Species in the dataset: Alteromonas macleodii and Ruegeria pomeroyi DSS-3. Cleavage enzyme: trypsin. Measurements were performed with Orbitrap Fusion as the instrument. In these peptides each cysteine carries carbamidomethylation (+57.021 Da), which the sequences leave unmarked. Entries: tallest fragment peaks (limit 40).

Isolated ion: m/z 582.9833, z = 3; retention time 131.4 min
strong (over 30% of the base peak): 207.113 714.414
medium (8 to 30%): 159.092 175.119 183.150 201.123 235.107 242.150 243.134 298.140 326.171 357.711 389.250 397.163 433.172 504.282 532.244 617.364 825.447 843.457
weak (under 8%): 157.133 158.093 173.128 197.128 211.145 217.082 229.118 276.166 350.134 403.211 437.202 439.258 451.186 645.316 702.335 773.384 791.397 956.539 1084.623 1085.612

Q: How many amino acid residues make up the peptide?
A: It contains 16 residues.

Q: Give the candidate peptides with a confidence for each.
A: SFDTVLGALEPLDITR
Confidence: probable

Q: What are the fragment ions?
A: [(158.093, "y1-NH3"), (173.128, "int(TV-CO)"), (175.119, "y1"), (183.150, "int(PL-CO)"), (201.123, "int(TV)"), (207.113, "a2"), (211.145, "int(PL)"), (217.082, "int(DT)"), (229.118, "int(LD)"), (235.107, "b2"), (242.150, "int(LGA)"), (243.134, "int(LE)"), (276.166, "y2"), (326.171, "int(PLD)"), (350.134, "b3"), (357.711, "y6(2+)"), (389.250, "y3"), (433.172, "b4-H2O"), (439.258, "int(PLDI)"), (451.186, "b4"), (504.282, "y4"), (532.244, "b5-H2O"), (617.364, "y5"), (645.316, "b6-H2O"), (714.414, "y6"), (773.384, "b8-H2O"), (791.397, "b8"), (825.447, "y7-H2O"), (843.457, "y7"), (956.539, "y8")]

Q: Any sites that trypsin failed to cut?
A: Missed sites: 0.

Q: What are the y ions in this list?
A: y1, y2, y3, y4, y5, y6, y7 and y8.